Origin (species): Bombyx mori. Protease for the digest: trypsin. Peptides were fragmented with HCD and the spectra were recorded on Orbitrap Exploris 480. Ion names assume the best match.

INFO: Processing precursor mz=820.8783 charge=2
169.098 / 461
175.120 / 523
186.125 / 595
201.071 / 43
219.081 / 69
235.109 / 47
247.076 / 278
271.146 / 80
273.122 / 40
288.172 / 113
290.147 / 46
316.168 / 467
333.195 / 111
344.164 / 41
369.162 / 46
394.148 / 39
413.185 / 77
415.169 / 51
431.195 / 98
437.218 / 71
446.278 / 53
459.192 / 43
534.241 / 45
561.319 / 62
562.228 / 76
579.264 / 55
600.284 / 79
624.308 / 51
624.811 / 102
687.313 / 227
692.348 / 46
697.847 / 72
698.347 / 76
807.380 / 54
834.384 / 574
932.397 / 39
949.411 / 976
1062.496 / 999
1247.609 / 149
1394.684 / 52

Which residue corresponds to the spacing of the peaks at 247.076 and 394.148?
The gap equals 147.072 and corresponds to phenylalanine (F), which has a residue mass of 147.068.

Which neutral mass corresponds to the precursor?
Neutral mass: 1639.742 Da; formula: (m/z − 1.00728) × 2.

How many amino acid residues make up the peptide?
Residues: 12.

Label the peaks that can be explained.
y1 175.120
a2 219.081
internal FS 235.109
b2 247.076
y2-NH3 273.122
y2 290.147
internal FK[Carbamidomethyl] 333.195
b3 394.148
y3 437.218
internal FK[Carbamidomethyl]I 446.278
b4 579.264
y4 600.284
y9++ 624.308
y5 687.313
b5 692.348
y10++ 697.847
y10++ iso1 698.347
b6 807.380
y6 834.384
y7 949.411
y8 1062.496
y9 1247.609
y10 1394.684

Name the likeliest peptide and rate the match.
MDFK[Carbamidomethyl]IDFSYFDR
Estimated confidence: 90%
Could also be: none close